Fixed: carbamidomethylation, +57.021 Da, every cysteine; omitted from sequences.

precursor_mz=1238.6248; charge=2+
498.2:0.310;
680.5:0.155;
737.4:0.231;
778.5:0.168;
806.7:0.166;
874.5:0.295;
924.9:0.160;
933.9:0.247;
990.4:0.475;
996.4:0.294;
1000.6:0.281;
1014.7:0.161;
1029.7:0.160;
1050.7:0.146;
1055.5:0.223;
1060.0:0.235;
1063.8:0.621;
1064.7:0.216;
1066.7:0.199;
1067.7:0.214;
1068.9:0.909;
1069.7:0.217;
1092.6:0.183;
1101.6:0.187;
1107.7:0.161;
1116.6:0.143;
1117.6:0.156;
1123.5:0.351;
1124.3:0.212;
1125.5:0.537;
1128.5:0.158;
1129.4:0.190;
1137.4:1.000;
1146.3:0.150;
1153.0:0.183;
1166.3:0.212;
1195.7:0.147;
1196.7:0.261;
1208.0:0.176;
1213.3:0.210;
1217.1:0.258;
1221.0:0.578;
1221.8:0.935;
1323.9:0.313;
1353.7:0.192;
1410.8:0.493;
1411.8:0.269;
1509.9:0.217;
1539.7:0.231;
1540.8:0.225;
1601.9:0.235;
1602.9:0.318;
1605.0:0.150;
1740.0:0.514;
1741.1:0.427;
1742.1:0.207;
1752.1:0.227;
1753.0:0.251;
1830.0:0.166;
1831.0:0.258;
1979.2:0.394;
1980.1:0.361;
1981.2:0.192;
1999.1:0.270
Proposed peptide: unassigned

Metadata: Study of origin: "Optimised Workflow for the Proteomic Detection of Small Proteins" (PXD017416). The sample material stems from Bacillus subtilis subsp. subtilis str. 168. Sample details: strain: 168 trp+; material: cells (intracellular proteins); extract: Lys-C digest; method: LTQ Orbitrap Elite, CID. Dissociation method: CID. Fragment masses are of low resolution, good to about 0.5 m/z.